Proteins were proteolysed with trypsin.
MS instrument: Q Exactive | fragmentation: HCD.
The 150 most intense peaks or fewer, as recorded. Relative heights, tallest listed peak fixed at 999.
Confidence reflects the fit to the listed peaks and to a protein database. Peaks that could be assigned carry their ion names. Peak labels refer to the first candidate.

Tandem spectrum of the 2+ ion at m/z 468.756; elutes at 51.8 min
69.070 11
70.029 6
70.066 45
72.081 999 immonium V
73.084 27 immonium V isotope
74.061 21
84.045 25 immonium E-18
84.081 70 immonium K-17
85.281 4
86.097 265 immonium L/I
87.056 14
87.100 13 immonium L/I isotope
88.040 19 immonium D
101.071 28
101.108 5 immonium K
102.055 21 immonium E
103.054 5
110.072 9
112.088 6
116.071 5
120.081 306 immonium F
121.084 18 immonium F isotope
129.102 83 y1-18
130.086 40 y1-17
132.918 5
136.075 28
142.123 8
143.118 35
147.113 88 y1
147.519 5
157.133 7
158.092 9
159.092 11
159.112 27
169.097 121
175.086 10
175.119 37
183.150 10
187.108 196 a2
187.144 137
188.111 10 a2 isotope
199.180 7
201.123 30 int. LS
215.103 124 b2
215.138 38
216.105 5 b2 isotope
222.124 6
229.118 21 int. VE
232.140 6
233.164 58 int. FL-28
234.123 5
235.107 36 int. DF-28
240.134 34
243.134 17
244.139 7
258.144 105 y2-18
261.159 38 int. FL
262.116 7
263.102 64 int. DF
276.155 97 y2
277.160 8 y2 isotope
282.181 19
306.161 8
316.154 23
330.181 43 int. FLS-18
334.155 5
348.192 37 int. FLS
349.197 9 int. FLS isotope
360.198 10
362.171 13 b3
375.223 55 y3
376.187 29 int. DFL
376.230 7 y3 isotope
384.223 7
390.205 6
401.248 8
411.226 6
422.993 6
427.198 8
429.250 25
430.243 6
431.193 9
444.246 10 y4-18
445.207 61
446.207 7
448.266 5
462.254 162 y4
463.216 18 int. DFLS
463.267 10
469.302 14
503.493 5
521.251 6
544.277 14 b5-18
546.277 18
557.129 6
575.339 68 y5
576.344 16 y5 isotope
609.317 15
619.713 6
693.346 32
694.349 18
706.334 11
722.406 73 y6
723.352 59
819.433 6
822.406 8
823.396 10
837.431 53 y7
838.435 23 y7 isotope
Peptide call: VDFLSVEK (0.99)
Chemical formula: C43H69N9O14 | Calculated monoisotopic mass: 935.4964 Da | Explained intensity: 74% | Precursor neutral mass: 935.497 Da